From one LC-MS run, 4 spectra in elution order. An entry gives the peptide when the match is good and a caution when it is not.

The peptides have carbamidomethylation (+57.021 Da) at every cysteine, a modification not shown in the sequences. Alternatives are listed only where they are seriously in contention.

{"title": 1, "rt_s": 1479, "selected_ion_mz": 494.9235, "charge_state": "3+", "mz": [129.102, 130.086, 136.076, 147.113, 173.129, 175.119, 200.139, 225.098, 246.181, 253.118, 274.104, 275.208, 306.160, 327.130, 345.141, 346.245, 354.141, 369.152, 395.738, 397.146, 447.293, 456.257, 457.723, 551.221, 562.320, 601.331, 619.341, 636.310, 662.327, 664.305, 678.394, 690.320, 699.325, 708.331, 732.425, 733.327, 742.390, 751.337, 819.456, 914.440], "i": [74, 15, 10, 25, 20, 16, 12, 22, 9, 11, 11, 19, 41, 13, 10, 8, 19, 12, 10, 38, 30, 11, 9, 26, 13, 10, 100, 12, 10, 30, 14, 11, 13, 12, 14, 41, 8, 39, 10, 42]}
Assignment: [+43.0058]-SEHPGLSIGDTAKK [almost certain]
Calculated monoisotopic mass: 1481.7474 Da
Bonds covered: 10 of 13
Stretches of unproven order: S1-H3, P4-G5
Peak labels:
mz,ion
147.113,y1
275.208,y2
346.245,y3
447.293,y4
562.320,y5
619.341,y6
732.425,y7
819.456,y8
397.146,b3
551.221,b5
664.305,b6
751.337,b7
129.102,y1-H2O
130.086,y1-NH3
601.331,y6-H2O
733.327,b7-H2O
369.152,a3
636.310,a6
200.139,int(AK)
274.104,int(GDT)
345.141,int(GDTA)

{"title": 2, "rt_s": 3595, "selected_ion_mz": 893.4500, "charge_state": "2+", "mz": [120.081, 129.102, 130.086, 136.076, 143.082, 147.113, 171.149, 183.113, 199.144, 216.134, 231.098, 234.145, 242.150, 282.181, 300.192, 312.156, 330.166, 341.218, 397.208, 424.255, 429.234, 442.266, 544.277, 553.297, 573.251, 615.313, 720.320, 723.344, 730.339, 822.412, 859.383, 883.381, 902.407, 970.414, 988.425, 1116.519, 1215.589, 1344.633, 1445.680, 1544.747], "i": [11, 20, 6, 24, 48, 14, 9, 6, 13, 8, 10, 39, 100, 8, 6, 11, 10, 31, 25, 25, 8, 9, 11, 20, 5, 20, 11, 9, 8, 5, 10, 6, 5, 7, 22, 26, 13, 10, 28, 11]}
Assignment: [+43.0058]-VVVTEVKEEDAFYSK [almost certain]
Calculated monoisotopic mass: 1784.8832 Da
Bonds covered: 14 of 14
Stretches of unproven order: none
Peak labels:
mz,ion
147.113,y1
234.145,y2
397.208,y3
544.277,y4
615.313,y5
730.339,y6
859.383,y7
988.425,y8
1116.519,y9
1215.589,y10
1344.633,y11
1445.680,y12
723.344,y12++
1544.747,y13
822.412,y14++
143.082,b1
242.150,b2
341.218,b3
442.266,b4
129.102,y1-H2O
130.086,y1-NH3
216.134,y2-H2O
970.414,y8-H2O
424.255,b4-H2O
553.297,b5-H2O
171.149,int(VV-CO)
199.144,int(VV)
231.098,int(TE)
282.181,int(VVT-H2O)
300.192,int(VVT)
312.156,int(VTE-H2O)
330.166,int(VTE)
429.234,int(VVTE)
120.081,imm. F
136.076,imm. Y

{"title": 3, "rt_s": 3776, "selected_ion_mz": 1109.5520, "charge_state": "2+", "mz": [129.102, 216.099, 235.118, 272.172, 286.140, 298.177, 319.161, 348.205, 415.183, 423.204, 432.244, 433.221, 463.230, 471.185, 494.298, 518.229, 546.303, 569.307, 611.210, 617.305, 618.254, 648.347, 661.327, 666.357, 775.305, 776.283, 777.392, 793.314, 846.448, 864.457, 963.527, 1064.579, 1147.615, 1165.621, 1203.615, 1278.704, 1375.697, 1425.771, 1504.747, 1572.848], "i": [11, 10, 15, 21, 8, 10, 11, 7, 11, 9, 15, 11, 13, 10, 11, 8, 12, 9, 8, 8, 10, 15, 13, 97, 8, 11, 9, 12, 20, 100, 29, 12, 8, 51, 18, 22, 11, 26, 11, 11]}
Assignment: [+43.0058]-NTNGSQFFITTVPTPHLDGK with an M+1 precursor [about even] / [+43.0058]-NTN[+0.9840]GSQFFITTVPTPHLDGK [less likely]
Peak labels, taking the likeliest candidate:
mz,ion
319.161,y3
432.244,y4
569.307,y5
666.357,y6
864.457,y8
963.527,y9
1064.579,y10
1165.621,y11
1278.704,y12
1425.771,y13
1572.848,y14
129.102,y1-H2O
648.347,y6-H2O
846.448,y8-H2O
1147.615,y11-H2O
775.305,b7-NH3
216.099,int(TN)
235.118,int(PH)
286.140,int(LDG)
298.177,int(TVP)
348.205,int(PHL)
423.204,int(QFF)
433.221,int(PTPH)
463.230,int(PHLD)
546.303,int(PTPHL)
661.327,int(PTPHLD)

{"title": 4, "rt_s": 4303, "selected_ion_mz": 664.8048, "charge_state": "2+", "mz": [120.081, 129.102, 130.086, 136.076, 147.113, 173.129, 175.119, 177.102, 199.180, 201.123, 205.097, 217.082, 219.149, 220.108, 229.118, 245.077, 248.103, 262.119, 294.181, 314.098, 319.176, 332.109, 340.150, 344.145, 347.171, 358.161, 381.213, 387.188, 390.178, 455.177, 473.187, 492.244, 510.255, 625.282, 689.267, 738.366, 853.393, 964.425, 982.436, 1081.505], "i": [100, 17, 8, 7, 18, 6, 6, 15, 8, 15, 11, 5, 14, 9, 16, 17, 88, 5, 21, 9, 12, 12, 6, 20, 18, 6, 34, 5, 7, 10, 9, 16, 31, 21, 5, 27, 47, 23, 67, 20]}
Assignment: [+43.0058]-GFVEDLDESFK [almost certain]
Calculated monoisotopic mass: 1327.5932 Da
Bonds covered: 9 of 10
Stretches of unproven order: G1-F2
Peak labels:
mz,ion
147.113,y1
294.181,y2
381.213,y3
510.255,y4
625.282,y5
738.366,y6
853.393,y7
982.436,y8
1081.505,y9
248.103,b2
347.171,b3
129.102,y1-H2O
130.086,y1-NH3
492.244,y4-H2O
964.425,y8-H2O
220.108,a2
319.176,a3
201.123,int(VE-CO)
217.082,int(ES)
229.118,int(VE)
245.077,int(ED)
314.098,int(DES-H2O)
332.109,int(DES)
340.150,int(EDL-H2O)
344.145,int(VED)
358.161,int(EDL)
473.187,int(EDLD)
120.081,imm. F

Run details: The sample comes from Homo sapiens. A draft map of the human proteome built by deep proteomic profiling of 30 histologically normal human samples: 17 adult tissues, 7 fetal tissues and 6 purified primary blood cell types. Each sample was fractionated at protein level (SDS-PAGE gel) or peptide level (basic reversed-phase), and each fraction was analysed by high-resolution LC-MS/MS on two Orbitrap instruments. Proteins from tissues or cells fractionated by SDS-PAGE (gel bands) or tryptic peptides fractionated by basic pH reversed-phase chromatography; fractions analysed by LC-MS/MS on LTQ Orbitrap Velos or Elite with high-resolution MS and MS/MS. Sample details: clinical group: histologically normal; time: adult; material: CD4+ T cells; extract: basic reversed-phase peptide fractionation; method: basic reversed-phase fractionation, LTQ Orbitrap Elite; fraction: 18. Enzymatic digestion was performed using trypsin. Ion dissociation was performed by HCD.